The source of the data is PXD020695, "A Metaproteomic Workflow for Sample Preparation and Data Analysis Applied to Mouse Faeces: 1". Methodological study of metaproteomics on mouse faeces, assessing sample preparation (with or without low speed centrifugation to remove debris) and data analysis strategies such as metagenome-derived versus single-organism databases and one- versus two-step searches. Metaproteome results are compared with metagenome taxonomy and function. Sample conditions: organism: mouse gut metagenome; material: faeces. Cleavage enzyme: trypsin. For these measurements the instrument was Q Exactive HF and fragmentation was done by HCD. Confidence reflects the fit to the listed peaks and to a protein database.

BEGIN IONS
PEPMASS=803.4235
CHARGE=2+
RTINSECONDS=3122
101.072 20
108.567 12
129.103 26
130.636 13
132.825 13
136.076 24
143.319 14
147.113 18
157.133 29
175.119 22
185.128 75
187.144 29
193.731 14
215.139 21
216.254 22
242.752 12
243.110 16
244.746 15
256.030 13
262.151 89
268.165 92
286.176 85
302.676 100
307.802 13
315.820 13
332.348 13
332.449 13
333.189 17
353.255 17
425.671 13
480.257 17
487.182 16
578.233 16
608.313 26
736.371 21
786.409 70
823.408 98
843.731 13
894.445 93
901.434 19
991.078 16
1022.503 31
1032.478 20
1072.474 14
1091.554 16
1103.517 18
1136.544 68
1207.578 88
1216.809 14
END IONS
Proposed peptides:
1) ALTLANQASQQFASR | 99%
Elemental formula: C68H112N22O23
Calculated monoisotopic mass: 1604.8271 Da
Error: +3.3 ppm
Bond coverage: 13 of 14
Identified fragments: {"y7+": 823.408, "y8+": 894.445, "b3-H2O+": 268.165, "y2+": 262.151, "y11+": 1207.578, "b3+": 286.176, "b2+": 185.128, "y10+": 1136.544, "y9+": 1022.503, "int. LT-CO": 187.144, "a2+": 157.133, "y5+": 608.313, "y1+": 175.119, "int. LT": 215.139, "y6+": 736.371, "imm Q": 101.072, "y3+": 333.189, "y4+": 480.257, "int. NQ": 243.110}